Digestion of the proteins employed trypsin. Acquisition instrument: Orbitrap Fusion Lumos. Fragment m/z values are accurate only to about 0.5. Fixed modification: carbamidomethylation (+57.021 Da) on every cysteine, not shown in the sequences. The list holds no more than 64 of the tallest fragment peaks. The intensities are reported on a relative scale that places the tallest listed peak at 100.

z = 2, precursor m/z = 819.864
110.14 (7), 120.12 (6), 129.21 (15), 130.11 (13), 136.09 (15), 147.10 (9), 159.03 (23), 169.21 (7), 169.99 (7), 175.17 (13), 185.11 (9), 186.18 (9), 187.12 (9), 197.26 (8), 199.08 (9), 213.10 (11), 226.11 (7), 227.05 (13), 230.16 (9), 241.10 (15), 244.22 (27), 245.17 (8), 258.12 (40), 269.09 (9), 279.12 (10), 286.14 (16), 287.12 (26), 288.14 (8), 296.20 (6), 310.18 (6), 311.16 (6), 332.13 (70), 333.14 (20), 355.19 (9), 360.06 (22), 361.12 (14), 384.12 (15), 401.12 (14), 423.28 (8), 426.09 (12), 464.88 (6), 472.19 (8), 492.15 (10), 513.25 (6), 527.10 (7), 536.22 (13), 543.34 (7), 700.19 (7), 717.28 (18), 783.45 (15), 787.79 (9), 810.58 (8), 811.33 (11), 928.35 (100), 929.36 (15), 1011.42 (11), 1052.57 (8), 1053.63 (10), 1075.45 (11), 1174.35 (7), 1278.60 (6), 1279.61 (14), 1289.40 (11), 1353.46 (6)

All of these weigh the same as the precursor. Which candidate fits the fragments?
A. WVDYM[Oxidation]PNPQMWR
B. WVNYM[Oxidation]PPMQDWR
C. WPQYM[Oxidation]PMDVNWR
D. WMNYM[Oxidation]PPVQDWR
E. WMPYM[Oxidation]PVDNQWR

A, namely WVDYM[Oxidation]PNPQMWR.

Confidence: 99%
Marked peaks:
- 136.09: imm. Y
- 175.17: y1
- 258.12: a2
- 269.09: b2-17
- 286.14: b2
- 361.12: y2
- 384.12: b3-17
- 401.12: b3
- 464.88: y7^2+
- 492.15: y3
- 536.22: a4
- 700.19: y5-17
- 717.28: y5
- 928.35: y7
- 929.36: y7 isotope
- 1075.45: y8
- 1278.60: b10
- 1353.46: y10